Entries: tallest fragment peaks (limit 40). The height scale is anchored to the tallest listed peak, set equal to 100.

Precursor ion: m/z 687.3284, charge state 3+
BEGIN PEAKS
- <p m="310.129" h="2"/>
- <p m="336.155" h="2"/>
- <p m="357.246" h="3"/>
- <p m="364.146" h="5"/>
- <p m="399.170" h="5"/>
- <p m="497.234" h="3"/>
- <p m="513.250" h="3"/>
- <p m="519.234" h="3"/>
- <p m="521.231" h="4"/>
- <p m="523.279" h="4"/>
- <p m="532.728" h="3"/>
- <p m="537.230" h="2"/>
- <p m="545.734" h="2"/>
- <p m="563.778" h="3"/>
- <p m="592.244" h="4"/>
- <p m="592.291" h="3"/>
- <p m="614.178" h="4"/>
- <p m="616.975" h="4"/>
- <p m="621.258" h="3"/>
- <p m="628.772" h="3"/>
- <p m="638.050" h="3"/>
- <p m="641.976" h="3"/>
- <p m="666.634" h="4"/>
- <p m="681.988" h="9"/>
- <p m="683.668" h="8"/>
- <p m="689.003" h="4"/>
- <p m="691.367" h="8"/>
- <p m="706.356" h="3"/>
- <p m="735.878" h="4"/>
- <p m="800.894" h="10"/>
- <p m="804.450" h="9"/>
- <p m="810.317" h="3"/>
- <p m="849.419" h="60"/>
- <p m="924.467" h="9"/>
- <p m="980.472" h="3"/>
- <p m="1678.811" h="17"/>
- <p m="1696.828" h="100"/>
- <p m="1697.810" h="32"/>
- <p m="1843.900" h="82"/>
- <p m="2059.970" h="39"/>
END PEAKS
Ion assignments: 691.367 y6; 804.450 y7 +I; 706.356 y12^2+; 1696.828 y15 +PMG; 1843.900 y16 +F; 364.146 b3 +TDF; 592.244 b5 +PM; 628.772 b11^2+; 1678.811 y15-H2O; 336.155 a3; 2059.970 parent
Possible peptides:
1) TDFPMGNHQDLIDSITQK	90%
Mods: none; Theoretical neutral mass: 2058.9681 Da; Precursor mass error: -2.3 ppm; Explained intensity: 57%; Backbone bonds with an ion: 6 of 17; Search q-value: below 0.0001; Residues the ladder does not order: T1-D2, P4-M5, N7-L11, D13-K18

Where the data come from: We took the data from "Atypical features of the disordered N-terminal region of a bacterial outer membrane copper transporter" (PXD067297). In terms of species, the sample is from Caulobacter vibrioides NA1000. Experimental condition: strain: NA1000; medium: PYE. Digestion enzyme: trypsin. Acquisition was done on timsTOF Pro.